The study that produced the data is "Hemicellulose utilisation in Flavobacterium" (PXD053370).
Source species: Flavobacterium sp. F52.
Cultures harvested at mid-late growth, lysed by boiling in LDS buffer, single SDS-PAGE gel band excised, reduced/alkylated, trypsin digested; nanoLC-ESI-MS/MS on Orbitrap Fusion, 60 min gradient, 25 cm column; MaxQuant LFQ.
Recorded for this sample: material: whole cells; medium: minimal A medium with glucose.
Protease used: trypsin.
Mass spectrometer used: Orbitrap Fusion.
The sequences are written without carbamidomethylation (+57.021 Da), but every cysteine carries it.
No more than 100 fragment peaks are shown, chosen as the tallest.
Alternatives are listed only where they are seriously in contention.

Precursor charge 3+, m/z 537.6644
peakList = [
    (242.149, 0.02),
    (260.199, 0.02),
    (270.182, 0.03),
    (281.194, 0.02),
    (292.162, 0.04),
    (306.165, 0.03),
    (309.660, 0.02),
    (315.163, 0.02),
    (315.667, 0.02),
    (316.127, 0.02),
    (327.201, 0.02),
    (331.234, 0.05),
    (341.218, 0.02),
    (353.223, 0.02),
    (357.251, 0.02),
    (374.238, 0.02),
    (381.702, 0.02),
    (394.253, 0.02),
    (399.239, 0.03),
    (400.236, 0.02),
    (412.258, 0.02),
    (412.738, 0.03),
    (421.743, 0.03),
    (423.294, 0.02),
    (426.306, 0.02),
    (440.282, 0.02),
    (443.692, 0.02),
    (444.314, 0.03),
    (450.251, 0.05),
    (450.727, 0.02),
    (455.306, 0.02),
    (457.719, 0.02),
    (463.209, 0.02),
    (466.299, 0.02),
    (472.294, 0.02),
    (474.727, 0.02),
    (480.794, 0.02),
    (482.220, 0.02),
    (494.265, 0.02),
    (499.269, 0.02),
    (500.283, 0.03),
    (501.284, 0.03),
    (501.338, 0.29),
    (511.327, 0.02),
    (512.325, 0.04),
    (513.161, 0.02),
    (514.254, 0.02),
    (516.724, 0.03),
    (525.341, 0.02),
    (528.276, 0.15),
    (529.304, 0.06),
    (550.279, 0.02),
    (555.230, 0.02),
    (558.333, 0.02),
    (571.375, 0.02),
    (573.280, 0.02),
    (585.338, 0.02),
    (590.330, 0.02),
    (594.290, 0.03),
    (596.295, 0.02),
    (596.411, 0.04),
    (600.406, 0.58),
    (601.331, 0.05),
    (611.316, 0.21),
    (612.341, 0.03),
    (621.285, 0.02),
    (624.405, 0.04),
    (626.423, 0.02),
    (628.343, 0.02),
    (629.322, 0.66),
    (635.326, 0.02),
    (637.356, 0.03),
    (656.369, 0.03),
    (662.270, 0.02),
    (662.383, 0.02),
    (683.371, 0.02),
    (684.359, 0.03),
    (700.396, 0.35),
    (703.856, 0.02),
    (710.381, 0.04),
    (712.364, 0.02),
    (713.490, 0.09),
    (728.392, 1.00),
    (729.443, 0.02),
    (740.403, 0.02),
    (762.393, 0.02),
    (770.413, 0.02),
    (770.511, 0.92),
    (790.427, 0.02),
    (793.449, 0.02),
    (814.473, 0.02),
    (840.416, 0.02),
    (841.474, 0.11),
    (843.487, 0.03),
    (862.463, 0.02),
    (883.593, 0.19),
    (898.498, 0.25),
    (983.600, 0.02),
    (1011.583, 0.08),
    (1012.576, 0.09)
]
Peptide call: RIEETVLGIVGLALK (secure, 99%)
Molecular formula: C73H131N19O21
Share of listed intensity explained: 76%
Backbone bonds with an ion: 11 of 14
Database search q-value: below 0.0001
Fragment assignments: internal GLA (242.149), y(2) (260.199), internal VLG (270.182), b(5)-H2O++ (306.165), b(5)++ (315.163), internal GIVG (327.201), y(3) (331.234), internal VGLA (341.218), y(7)++ (357.251), b(3) (399.239), y(4)-H2O (426.306), y(4) (444.314), a(4) (500.283), y(5) (501.338), b(4) (528.276), y(6) (600.406), a(5) (601.331), b(5)-H2O (611.316), b(5) (629.322), a(6) (700.396), b(6)-H2O (710.381), y(7) (713.490), b(6) (728.392), y(8) (770.511), b(7) (841.474), y(9) (883.593), b(8) (898.498), b(9) (1011.583)